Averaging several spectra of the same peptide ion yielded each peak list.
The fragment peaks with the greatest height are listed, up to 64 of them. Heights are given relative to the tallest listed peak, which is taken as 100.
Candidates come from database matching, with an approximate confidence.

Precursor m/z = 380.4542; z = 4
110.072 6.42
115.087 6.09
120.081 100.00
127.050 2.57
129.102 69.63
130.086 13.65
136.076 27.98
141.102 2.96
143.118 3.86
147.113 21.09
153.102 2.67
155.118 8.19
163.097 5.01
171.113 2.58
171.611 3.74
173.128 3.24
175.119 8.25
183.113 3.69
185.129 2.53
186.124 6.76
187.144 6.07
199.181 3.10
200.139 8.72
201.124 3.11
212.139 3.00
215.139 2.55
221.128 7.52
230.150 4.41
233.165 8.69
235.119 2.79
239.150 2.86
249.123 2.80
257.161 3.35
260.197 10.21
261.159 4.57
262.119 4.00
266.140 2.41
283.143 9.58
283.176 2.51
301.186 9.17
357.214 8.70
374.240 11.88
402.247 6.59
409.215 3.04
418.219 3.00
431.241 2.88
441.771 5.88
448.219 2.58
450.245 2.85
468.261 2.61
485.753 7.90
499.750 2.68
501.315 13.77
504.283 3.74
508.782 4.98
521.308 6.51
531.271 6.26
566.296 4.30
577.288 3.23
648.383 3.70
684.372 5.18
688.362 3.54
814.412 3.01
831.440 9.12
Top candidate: KTASN[+0.9840]GKFYFNLK
Conf.: 0.99
Also possible: n/a
Formula: C71H107N17O20 | Calculated mass: 1517.7878 Da | Backbone bonds with an ion: 10 of 12 | Protein match: UPF0339 protein YegP (yegP, P76402) | Protein positions: 59-71 | Taxon: Escherichia coli
Ion assignments: {"immonium F": 120.081, "y1-H2O": 129.102, "y1-NH3": 130.086, "immonium Y": 136.076, "y1": 147.113, "GK internal": 186.124, "b2-H2O": 212.139, "b2": 230.150, "y2": 260.197, "y4^2": 261.159, "FN internal": 262.119, "b3-H2O": 283.176, "b3": 301.186, "y3-NH3": 357.214, "y3": 374.240, "b8-H2O^2": 409.215, "b8^2": 418.219, "N[+0.9840]GKF internal": 448.219, "b9^2": 499.750, "y4-NH3": 504.283, "y8^2": 508.782, "y4": 521.308, "y9^2": 566.296, "y5": 684.372, "b7": 688.362, "y6-NH3": 814.412, "y6": 831.440}

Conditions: The sample was prepared from Escherichia coli. The data were collected using HCD fragmentation.